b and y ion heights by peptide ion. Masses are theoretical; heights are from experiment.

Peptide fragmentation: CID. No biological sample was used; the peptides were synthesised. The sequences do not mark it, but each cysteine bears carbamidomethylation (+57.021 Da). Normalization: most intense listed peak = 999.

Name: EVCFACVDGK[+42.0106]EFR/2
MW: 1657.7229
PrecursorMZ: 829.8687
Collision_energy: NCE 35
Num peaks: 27
322.187 150 y2
389.149 70 b3
397.196 200 y6(2+)
451.230 330 y3
526.745 310 y8(2+)
536.217 50 b4
562.264 20 y9(2+)
607.254 180 b5
621.336 90 y4
635.798 60 y10(2+)
678.357 440 y5
715.813 819 y11(2+)
742.813 20 b12(2+)
765.347 80 y12(2+)
767.285 130 b6
793.384 999 y6
866.354 220 b7
892.452 420 y7
981.380 140 b8
1038.402 20 b9
1052.483 939 y8
1123.520 579 y9
1208.507 150 b10
1270.589 240 y10
1337.550 60 b11
1430.619 50 y11
1484.618 70 b12

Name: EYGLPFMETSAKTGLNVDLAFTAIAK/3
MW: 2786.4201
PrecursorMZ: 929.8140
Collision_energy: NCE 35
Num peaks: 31
350.135 20 b3
463.219 20 b4
650.387 40 y6
717.404 20 y14(2+)
721.424 40 y7
756.856 10 b14(2+)
781.451 30 y15(2+)
813.398 30 b15(2+)
816.970 30 y16(2+)
834.508 40 y8
838.380 20 b7
860.486 40 y17(2+)
870.419 20 b16(2+)
911.009 190 y18(2+)
919.953 10 b17(2+)
949.535 110 y9
967.423 30 b8
975.531 60 y19(2+)
1034.009 20 b19(2+)
1041.051 70 y20(2+)
1048.604 40 y10
1068.471 10 b9
1069.527 30 b20(2+)
1114.585 40 y21(2+)
1143.062 10 b21(2+)
1155.503 40 b10
1163.112 999 y22(2+)
1193.585 20 b22(2+)
1248.164 100 y24(2+)
1321.165 20 b25(2+)
1332.752 10 y13

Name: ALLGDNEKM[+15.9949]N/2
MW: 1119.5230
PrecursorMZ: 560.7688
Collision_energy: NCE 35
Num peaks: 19
185.128 110 b2
280.096 60 y2
298.213 120 b3
355.234 20 b4
408.191 50 y3
412.166 60 y7(2+)
468.708 999 y8(2+)
470.261 40 b5
494.742 649 b9(2+)
525.250 100 y9(2+)
537.234 180 y4
584.304 10 b6
651.277 90 y5
713.346 30 b7
766.304 70 y6
823.325 310 y7
841.441 120 b8
936.409 140 y8
988.477 100 b9